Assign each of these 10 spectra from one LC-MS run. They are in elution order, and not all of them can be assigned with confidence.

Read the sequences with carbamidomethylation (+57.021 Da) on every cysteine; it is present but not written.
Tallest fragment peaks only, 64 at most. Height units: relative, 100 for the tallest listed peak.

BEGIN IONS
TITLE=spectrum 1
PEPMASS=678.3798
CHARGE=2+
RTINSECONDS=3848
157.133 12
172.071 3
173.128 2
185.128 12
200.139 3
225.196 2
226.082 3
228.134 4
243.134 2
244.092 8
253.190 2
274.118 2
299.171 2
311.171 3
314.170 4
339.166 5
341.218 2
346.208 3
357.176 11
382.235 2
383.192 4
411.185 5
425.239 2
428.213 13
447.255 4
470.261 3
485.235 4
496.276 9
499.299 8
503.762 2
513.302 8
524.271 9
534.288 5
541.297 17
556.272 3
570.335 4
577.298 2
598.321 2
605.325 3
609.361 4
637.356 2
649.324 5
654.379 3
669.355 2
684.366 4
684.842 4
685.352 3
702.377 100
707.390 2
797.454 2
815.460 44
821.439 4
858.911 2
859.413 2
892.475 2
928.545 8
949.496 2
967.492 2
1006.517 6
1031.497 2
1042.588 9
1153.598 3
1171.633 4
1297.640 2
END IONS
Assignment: ALQ(+0.98)NIIPASTGAAK
Confidence in the match: almost certain, 99%
Measured neutral mass: 1354.745 Da
Residues the ladder does not order: A1-L2, G11-K14
Annotation:
702.377 → y8
815.460 → y9
541.297 → b5
428.213 → b4
185.128 → b2
157.133 → a2
357.176 → internal LQ(+0.98)N
1042.588 → y11
524.271 → b5-NH3
513.302 → a5
244.092 → internal Q(+0.98)N
928.545 → y10
534.288 → y6
411.185 → b4-NH3
314.170 → b3
1171.633 → y12
485.235 → internal PASTGA
447.255 → y5
228.134 → internal NI
684.366 → y8-H2O
685.352 → y8-NH3
346.208 → y4
200.139 → y2-H2O
470.261 → internal LQ(+0.98)NI
605.325 → y7
654.379 → b6
637.356 → b6-NH3
892.475 → b9-NH3
341.218 → internal NII
797.454 → y9-H2O
243.134 → internal LQ(+0.98)

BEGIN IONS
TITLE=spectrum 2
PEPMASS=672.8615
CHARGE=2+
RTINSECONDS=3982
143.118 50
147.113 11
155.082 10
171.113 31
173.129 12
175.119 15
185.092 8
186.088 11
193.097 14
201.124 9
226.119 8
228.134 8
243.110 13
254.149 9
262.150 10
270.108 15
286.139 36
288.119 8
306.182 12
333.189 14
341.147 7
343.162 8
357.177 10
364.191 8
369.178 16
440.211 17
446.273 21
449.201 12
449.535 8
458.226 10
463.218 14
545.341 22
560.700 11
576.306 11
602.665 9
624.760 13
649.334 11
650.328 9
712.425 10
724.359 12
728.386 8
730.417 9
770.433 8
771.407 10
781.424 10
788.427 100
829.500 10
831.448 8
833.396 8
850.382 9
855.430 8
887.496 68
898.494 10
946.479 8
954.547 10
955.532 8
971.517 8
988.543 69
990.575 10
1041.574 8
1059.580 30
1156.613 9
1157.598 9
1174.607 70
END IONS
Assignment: AVDATVNQ(+0.98)VLASR
Confidence in the match: more likely than not, 65%
Alternatives: AVDATVN(+0.98)QVLASR, less likely, 35%
Measured neutral mass: 1343.708 Da
Annotation (best match):
788.427 → y7
1174.607 → y11
988.543 → y9
887.496 → y8
143.118 → a2
286.139 → b3
171.113 → b2
1059.580 → y10
545.341 → y5
446.273 → y4
440.211 → b5-H2O
270.108 → internal DAT-H2O
175.119 → y1
333.189 → y3
173.129 → internal TV-CO
357.177 → b4
458.226 → b5
771.407 → y7-NH3
262.150 → y2
201.124 → internal TV
343.162 → internal VNQ(+0.98)
288.119 → internal DAT
1041.574 → y10-H2O
971.517 → y9-NH3

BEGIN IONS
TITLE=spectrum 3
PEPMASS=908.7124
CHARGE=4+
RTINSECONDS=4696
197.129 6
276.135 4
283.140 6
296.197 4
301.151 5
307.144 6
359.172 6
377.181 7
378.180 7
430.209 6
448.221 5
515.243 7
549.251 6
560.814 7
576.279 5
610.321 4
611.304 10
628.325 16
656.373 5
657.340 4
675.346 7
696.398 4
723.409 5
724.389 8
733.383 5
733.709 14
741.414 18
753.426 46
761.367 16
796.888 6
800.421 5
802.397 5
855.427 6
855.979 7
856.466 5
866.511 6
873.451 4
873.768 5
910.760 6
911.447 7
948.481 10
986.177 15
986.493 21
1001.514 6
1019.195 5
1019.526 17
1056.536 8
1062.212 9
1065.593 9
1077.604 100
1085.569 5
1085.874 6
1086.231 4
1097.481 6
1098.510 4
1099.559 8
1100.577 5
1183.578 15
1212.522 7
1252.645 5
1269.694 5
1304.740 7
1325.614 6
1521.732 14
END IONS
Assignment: AGFTAQVIILNHPGQISAGYAPVLDCHTAHIACK selected as M+1
Confidence in the match: more likely than not, 80%
Alternatives: AGFTAQVIILN(+0.98)HPGQISAGYAPVLDCHTAHIACK, less likely, 10%
Measured neutral mass: 3630.820 Da (M+1 peak)
Annotation (best match):
1019.526 → y28^3+i
628.325 → y5
761.367 → y13^2
1183.578 → y22^2
986.177 → y27^3
1521.732 → y13
611.304 → y5-NH3
948.481 → y26^3
378.180 → y3
377.181 → b4
675.346 → b7
1212.522 → y10
1097.481 → y9
307.144 → y2
359.172 → b4-H2O
283.140 → internal PGQ
1325.614 → y11
549.251 → y9^2
430.209 → b5-H2O
796.888 → y14^2
1019.195 → y28^3
1085.569 → y30^3
576.279 → b6
448.221 → b5
301.151 → internal TAQ
800.421 → y7
276.135 → b3
657.340 → b7-H2O

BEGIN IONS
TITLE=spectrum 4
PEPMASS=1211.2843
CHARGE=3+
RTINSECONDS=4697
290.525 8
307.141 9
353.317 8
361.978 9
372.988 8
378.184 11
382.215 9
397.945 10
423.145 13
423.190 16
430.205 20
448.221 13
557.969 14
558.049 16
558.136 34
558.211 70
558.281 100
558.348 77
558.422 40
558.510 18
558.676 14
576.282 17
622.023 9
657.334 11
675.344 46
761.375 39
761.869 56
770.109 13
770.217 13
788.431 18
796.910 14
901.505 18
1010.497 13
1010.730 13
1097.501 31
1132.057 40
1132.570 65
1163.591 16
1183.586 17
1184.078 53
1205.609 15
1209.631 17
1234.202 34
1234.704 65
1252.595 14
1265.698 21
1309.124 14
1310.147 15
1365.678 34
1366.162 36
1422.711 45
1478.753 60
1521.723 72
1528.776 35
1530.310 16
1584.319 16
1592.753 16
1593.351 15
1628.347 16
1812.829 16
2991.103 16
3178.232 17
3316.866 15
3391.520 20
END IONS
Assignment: AGFTAQVIILNHPGQISAGYAPVLDCHTAHIACK selected as M+1
Confidence in the match: about even, 60%
Alternatives: AGFTAQVIILNHPGQ(+0.98)ISAGYAPVLDCHTAHIACK, less likely, 25%
Measured neutral mass: 3630.831 Da (M+1 peak)
Annotation (best match):
1521.723 → y13
1478.753 → y27^2
1184.078 → y22^2+i
675.344 → b7
761.375 → y13^2
1365.678 → y25^2
1097.501 → y9
1265.698 → b12
430.205 → b5-H2O
901.505 → b9
788.431 → b8
576.282 → b6
1183.586 → y22^2
1592.753 → y14
1812.829 → y16
1309.124 → y24^2
448.221 → b5
657.334 → b7-H2O
378.184 → y3
307.141 → y2

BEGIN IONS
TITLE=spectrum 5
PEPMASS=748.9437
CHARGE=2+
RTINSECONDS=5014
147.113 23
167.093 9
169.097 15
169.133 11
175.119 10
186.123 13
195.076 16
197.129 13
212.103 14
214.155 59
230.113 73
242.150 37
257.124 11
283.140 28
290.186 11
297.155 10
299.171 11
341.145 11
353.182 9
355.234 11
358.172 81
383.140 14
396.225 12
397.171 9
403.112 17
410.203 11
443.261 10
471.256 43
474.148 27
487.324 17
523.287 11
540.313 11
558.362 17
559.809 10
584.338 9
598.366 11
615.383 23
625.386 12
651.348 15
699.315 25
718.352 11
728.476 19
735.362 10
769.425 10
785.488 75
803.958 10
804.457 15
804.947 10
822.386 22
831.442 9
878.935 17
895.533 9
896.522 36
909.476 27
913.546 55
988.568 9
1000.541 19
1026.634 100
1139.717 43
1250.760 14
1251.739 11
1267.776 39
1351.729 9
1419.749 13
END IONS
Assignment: TQQIIQGIQQLVK
Confidence in the match: almost certain, 99%
Measured neutral mass: 1495.873 Da
Residues the ladder does not order: T1-Q2, Q10-V12
Annotation:
1026.634 → y9
358.172 → b3
785.488 → y7
230.113 → b2
214.155 → internal QI-CO
913.546 → y8
471.256 → b4
1139.717 → y10
1267.776 → y11
242.150 → internal QI
896.522 → y8-NH3
147.113 → y1
615.383 → y5
487.324 → y4
212.103 → b2-H2O
257.124 → internal QQ
341.145 → b3-NH3
299.171 → internal IQG
355.234 → internal QII
443.261 → a4
769.425 → b7
584.338 → b5

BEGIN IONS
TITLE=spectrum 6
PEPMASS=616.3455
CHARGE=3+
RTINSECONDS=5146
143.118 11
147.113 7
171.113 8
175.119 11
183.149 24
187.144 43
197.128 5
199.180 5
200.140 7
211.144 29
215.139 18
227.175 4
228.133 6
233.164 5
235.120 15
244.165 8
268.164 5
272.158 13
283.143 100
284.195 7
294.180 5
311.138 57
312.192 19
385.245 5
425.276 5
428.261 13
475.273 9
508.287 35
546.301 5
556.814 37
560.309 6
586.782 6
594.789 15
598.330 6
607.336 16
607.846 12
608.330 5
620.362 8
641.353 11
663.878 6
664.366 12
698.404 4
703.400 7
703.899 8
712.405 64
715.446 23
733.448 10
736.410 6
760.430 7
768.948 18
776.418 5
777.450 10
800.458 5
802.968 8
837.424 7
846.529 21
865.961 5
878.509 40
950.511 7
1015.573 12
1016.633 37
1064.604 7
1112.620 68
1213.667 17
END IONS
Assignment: YFLPITPHYVTQVIR
Confidence in the match: almost certain, 99%
Measured neutral mass: 1846.015 Da
Residues the ladder does not order: Y1-F2, V10-I14
Annotation:
283.143 → a2
1112.620 → y9
712.405 → y12^2
311.138 → b2
187.144 → internal IT-CO
878.509 → y7
556.814 → y9^2
508.287 → y8^2
211.144 → internal LP
183.149 → internal LP-CO
715.446 → y6
312.192 → internal PIT
215.139 → internal IT
768.948 → y13^2
1213.667 → y10
607.336 → y10^2
235.120 → internal PH
1015.573 → y8
175.119 → y1
475.273 → y12^3
703.899 → y12-NH3^2
200.140 → internal QV-CO
703.400 → y12-H2O^2
760.430 → y13-NH3^2
663.878 → y11^2
598.330 → y10-H2O^2
228.133 → internal QV
197.128 → internal IT-H2O
546.301 → internal PITPH
425.276 → internal LPIT
294.180 → internal PIT-H2O

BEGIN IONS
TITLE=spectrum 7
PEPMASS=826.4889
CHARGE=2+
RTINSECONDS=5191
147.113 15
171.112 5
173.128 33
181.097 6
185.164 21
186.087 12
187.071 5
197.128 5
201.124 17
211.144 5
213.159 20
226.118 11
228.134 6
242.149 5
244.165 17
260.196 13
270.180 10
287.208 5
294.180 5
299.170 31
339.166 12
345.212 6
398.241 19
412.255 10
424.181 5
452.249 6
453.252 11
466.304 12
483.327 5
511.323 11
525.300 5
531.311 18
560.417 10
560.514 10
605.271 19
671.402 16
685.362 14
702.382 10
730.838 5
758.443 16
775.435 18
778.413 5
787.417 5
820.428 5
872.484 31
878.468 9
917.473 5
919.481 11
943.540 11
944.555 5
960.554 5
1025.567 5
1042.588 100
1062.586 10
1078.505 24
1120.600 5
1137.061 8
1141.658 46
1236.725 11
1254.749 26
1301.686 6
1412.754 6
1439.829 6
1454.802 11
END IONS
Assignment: VLGQLVGLNSPNSILK
Confidence in the match: almost certain, 99%
Measured neutral mass: 1650.963 Da
Residues the ladder does not order: V1-L2, G7-L8, P11-I14
Annotation:
1042.588 → y10
1141.658 → y11
173.128 → internal SI-CO
872.484 → y8
299.170 → internal LGQ
1254.749 → y12
185.164 → a2
213.159 → b2
398.241 → b4
201.124 → internal SI
671.402 → y6
758.443 → y7
147.113 → y1
260.196 → y2
186.087 → internal GQ
1236.725 → y12-H2O
511.323 → b5
412.255 → internal LGQL
270.180 → b3
1439.829 → y14
228.134 → internal LN
483.327 → a5
242.149 → internal QL
525.300 → internal PNSIL
1025.567 → y10-NH3
171.112 → internal LG

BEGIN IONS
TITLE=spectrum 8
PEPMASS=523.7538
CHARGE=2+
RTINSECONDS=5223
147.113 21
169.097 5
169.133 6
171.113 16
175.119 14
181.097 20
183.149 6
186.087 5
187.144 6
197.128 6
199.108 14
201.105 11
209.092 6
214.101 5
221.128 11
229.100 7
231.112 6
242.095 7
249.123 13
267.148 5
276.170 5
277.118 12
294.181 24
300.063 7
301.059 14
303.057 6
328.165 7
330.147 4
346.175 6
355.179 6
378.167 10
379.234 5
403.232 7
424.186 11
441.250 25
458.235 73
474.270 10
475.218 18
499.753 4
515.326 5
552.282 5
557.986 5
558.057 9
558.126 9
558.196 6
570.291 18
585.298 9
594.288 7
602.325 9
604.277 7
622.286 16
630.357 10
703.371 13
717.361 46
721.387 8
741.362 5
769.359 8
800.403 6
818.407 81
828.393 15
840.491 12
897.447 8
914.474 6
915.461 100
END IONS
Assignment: MPTFQ(+0.98)FFK
Confidence in the match: almost certain, 99%
Measured neutral mass: 1045.493 Da
Residues the ladder does not order: none
Annotation:
915.461 → y7
818.407 → y6
458.235 → y7^2
717.361 → y5
441.250 → y3
294.181 → y2
147.113 → y1
181.097 → internal PT-H2O
475.218 → internal PTFQ(+0.98)
570.291 → y4
171.113 → internal PT-CO
622.286 → internal PTFQ(+0.98)F
199.108 → internal PT
249.123 → internal TF
277.118 → internal FQ(+0.98)
221.128 → internal TF-CO
424.186 → internal FQ(+0.98)F
201.105 → a2
378.167 → internal TFQ(+0.98)
897.447 → y7-H2O
769.359 → internal PTFQ(+0.98)FF
328.165 → internal PTF-H2O
229.100 → b2
231.112 → internal TF-H2O
800.403 → y6-H2O
346.175 → internal PTF
552.282 → y4-H2O
276.170 → y2-H2O
330.147 → b3

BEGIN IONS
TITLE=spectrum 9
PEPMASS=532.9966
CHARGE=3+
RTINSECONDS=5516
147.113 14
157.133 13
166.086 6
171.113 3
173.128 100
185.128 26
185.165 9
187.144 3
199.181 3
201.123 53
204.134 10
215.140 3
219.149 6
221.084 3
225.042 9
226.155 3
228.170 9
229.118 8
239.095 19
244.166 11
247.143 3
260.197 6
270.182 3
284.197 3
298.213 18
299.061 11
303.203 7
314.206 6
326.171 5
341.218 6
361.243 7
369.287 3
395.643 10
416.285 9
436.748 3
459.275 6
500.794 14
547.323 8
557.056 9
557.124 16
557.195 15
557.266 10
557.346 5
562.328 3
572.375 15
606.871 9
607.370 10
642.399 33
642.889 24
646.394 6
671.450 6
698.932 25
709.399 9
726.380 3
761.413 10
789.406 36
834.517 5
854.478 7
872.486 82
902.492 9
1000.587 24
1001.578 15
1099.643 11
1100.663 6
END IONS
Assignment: SLLALVKPEVWTLK
Confidence in the match: almost certain, 99%
Measured neutral mass: 1595.968 Da
Residues the ladder does not order: S1-L2, P8-E9
Annotation:
173.128 → a2
872.486 → y7
201.123 → b2
185.128 → internal LA
698.932 → y12^2
1000.587 → y8
298.213 → internal LLA
147.113 → y1
500.794 → y8^2
157.133 → internal LA-CO
1099.643 → y9
607.370 → y10^2+i
606.871 → y10^2
228.170 → internal VK
229.118 → internal EV
547.323 → y4
854.478 → y7-H2O
361.243 → y3
260.197 → y2
646.394 → y5
314.206 → b3
326.171 → internal PEV
187.144 → internal TL-CO
726.380 → internal PEVWTL
436.748 → y7^2
284.197 → internal ALV
215.140 → internal TL
226.155 → internal KP

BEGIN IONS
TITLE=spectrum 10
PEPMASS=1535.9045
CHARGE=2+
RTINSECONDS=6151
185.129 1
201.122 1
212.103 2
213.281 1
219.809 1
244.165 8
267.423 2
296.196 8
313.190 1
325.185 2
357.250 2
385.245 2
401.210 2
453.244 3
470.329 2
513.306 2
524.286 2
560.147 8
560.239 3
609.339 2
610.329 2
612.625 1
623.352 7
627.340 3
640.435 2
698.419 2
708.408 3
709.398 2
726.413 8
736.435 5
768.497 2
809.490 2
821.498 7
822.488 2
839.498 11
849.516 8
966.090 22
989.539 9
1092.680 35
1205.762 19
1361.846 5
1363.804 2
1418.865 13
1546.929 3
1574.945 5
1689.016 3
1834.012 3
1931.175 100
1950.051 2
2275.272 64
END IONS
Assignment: DEELNKLLGKVTIAQGGVLPNIQAVLLPK
Confidence in the match: highly likely, 90%
Measured neutral mass: 3069.794 Da
Residues the ladder does not order: D1-K10, V11-I13, G17-V18, P20-I22, A24-V25, P28-K29
Annotation:
1931.175 → y19
1092.680 → y10
966.090 → y19^2
1205.762 → y11
1418.865 → y14
244.165 → y2
623.352 → internal PNIQAV
1361.846 → y13
1546.929 → y15
453.244 → internal PNIQ
768.497 → y7
640.435 → y6
809.490 → y16^2
212.103 → internal PN
325.185 → internal LPN
385.245 → internal VTIA
357.250 → y3
470.329 → y4
524.286 → internal PNIQA
185.129 → internal IA
201.122 → internal VT

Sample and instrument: Species: Homo sapiens. The sample: strain: NB4; material: cells; medium: RPMI-1640; method: label-free nanoLC-MS/MS, Q Exactive, Top10 HCD. Fragmentation: HCD.